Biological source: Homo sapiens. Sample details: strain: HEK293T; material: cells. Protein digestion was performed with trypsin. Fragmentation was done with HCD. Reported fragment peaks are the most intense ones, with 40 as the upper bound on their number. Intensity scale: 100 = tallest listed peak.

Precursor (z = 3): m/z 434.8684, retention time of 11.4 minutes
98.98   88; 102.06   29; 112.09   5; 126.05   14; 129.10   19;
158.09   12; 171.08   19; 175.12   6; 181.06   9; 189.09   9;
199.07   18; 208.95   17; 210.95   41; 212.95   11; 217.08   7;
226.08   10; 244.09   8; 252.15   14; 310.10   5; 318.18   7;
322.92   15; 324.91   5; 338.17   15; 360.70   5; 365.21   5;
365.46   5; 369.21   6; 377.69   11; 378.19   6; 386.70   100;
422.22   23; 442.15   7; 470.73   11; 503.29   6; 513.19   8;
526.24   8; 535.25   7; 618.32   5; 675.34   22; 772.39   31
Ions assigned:
318.18  y3 +GNK
503.29  y5 +GK
252.15  y5^2+
618.32  y6 +D
675.34  y7 +G
338.17  y7^2+
772.39  y8 +P
386.70  y8^2+
422.22  y9^2+ +A
217.08  b2 +ES
129.10  y1-H2O
377.69  y8-H2O^2+
378.19  y8-NH3^2+
470.73  y10-NH3^2+
535.25  y11-NH3^2+
199.07  b2-H2O
442.15  b4-H2O
513.19  b5-H2O
102.06  a1
189.09  a2
226.08  int EN-H2O
244.09  int EN
Peptide: ESENAPGDGKGNK (0.99)
Modifications: none
Formula: C51H83N17O23
Calculated monoisotopic mass: 1301.5848 Da
Matched intensity: 57%
Observed mass: 1301.583 Da
Stretches of unproven order: E1-S2, E3-N4, G9-K10, G11-K13